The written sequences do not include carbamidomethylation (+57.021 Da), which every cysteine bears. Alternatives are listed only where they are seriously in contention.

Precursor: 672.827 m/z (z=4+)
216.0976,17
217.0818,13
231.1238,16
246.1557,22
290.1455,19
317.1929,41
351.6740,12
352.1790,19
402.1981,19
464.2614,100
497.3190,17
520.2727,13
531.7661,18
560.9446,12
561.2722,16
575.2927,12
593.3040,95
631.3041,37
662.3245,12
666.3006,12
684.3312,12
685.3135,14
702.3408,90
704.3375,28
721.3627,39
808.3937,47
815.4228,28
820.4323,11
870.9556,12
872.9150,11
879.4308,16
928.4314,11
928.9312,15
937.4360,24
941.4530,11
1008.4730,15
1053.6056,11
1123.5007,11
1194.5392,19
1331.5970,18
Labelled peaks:
| m/z | ion |
|---|---|
| 464.26 | y4+ |
| 593.30 | y5+ |
| 702.34 | b7+ |
| 808.39 | y7+ |
| 317.19 | y3+ |
| 721.36 | y6+ |
| 631.30 | b6+ |
| 704.34 | y6-NH3+ |
| 815.42 | b8+ |
| 937.44 | y17++ |
| 246.16 | y2+ |
| 1194.54 | y11+ |
| 352.18 | y6-H2O++ |
| 402.20 | b4+ |
| 1331.60 | y12+ |
| 216.10 | internal SQ |
| 879.43 | y8+ |
| 928.93 | y17-NH3++ |
| 1008.47 | y9+ |
| 685.31 | b7-NH3+ |
| 217.08 | internal TD |
| 684.33 | b7-H2O+ |
| 351.67 | b7++ |
| 575.29 | y5-H2O+ |
| 666.30 | y12++ |
| 560.94 | b16+++ |
| 1123.50 | y10+ |
| 928.43 | y17-H2O++ |
| 872.92 | y16++ |
Matches: {"KGTDTQAIEDGIKHADEASQEFAAR": 0.99}
PTMs: none
Elemental formula: C112H178N34O43
Intensity explained: 84%
Bonds covered: 16 of 24
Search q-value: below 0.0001
Protein's organism: Aliivibrio salmonicida

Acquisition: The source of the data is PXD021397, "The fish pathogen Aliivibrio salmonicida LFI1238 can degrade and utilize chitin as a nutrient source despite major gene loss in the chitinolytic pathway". Species: Aliivibrio salmonicida LFI1238. Sample conditions: strain: LFI1238; medium: minimal medium with 1% beta-chitin as sole carbon source; time: mid-exponential phase. Proteins were digested with trypsin. The spectra come from Q Exactive, and fragmentation was by HCD.